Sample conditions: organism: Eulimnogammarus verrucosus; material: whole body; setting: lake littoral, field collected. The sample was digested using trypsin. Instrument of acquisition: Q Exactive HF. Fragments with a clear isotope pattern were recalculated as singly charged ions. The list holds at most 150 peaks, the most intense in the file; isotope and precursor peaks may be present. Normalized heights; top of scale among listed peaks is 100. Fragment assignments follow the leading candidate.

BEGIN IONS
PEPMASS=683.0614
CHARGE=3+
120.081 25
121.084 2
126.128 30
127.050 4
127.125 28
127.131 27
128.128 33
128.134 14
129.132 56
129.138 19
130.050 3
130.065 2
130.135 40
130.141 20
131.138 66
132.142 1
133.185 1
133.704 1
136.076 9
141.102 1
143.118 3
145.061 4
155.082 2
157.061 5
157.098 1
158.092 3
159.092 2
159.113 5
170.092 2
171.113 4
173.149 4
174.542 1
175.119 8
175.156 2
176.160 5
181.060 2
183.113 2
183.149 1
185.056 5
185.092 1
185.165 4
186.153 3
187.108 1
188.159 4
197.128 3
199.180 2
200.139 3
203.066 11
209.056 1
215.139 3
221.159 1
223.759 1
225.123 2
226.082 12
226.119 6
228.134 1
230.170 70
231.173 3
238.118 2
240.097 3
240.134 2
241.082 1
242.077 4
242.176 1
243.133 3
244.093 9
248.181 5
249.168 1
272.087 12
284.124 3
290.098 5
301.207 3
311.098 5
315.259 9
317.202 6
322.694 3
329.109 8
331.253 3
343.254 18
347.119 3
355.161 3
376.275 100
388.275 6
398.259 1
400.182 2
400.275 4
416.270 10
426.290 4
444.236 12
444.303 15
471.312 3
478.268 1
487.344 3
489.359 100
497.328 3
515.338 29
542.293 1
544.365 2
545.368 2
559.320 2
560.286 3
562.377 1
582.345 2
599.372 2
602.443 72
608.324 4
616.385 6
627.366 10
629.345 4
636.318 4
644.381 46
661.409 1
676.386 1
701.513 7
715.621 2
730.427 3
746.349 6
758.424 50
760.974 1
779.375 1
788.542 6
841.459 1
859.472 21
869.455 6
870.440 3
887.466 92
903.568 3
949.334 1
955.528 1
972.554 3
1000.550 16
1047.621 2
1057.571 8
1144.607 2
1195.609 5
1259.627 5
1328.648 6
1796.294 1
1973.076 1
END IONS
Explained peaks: 376.275 (y1), 489.359 (y2), 602.443 (y3), 701.513 (y4), 788.542 (y5), 903.568 (y6), 1047.621 (y8), 343.254 (b1), 444.303 (b2), 515.338 (b3), 644.381 (b4), 758.424 (b5), 887.466 (b6), 1000.550 (b7), 1057.571 (b8), 1144.607 (b9), 1259.627 (b10), 426.290 (b2-H2O), 497.328 (b3-H2O), 869.455 (b6-H2O), 870.440 (b6-NH3), 1328.648 (b11-H2O), 315.259 (a1), 487.344 (a3), 616.385 (a4), 730.427 (a5), 859.472 (a6), 972.554 (a7), 127.050 (int GS-H2O), 143.118 (int LG-CO), 145.061 (int GS), 159.113 (int SV-CO), 171.113 (int LG), 185.056 (int SD-H2O), 187.108 (int SV), 203.066 (int SD), 215.139 (int EL-CO), 225.123 (int EL-H2O), 226.082 (int EN-H2O), 243.133 (int EL), 244.093 (int EN), 272.087 (int SDS-H2O), 290.098 (int SDS), 347.119 (int GSDS), 230.170 (intact tag), 126.128 (tag reporter), 127.125 (tag reporter), 127.131 (tag reporter), 128.128 (tag reporter), 128.134 (tag reporter), 129.132 (tag reporter), 129.138 (tag reporter), 130.135 (tag reporter), 130.141 (tag reporter), 131.138 (tag reporter), 132.142 (tag reporter isotope), 231.173 (intact tag isotope)
Peptide call: (tmt)-LTAENELGSDSVIIK(tmt) - secure, 99%
Modified residues: a TMT 6/10/11-plex tag on the N-terminus and a TMT 6/10/11-plex tag on K15
Calculated monoisotopic mass: 2046.1614 Da
Explained intensity: 81%
Measured neutral mass: 2046.162 Da
Stretches of unproven order: none